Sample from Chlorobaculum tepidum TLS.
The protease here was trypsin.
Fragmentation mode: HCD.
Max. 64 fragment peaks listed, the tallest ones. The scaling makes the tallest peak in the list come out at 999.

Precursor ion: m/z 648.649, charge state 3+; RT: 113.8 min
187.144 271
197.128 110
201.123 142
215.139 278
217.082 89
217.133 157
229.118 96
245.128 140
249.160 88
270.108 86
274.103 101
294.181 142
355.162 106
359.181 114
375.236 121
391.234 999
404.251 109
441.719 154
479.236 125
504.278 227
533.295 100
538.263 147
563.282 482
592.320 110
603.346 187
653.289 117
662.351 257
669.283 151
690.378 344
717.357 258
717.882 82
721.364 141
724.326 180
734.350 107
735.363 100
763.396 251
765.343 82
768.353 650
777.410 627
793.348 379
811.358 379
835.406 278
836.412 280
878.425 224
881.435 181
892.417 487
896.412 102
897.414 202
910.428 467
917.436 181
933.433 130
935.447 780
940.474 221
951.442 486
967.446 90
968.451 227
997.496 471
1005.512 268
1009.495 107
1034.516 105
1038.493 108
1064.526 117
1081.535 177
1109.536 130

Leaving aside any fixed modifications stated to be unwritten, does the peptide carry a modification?
None to report.

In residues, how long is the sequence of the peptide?
It contains 19 residues.

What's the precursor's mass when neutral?
Computed: 1942.925 Da. Method: (m/z − 1.00728) × 3.

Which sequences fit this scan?
GTELHDASVVGDTVGDPFK (prob. 99%)

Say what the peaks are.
{"y3": 391.23, "y9": 935.45, "b16-H2O(2+)": 768.35, "b9-H2O": 892.42, "y5": 563.28, "b9": 910.43, "b8": 811.36, "b8-H2O": 793.35, "y6": 662.35, "y7": 763.40, "y8": 878.43, "y9-H2O": 917.44, "b7": 724.33, "int. PF-CO": 217.13, "b5": 538.26, "int. TV": 201.12, "y2": 294.18, "int. PF": 245.13, "b6": 653.29, "b10": 1009.50, "y10": 1034.52, "int. DAS": 274.10, "int. DT": 217.08, "b3-H2O": 270.11}
Likely also present: AAQHALENLGYSSVESIR (3+, m/z 649.00): y3 375.24, b5 479.24, y4 504.28, b6 592.32, y5 603.35, y6 690.38, b7 721.36, y7 777.41, b8 835.41, y8 940.47, y9 997.50, b10 1005.51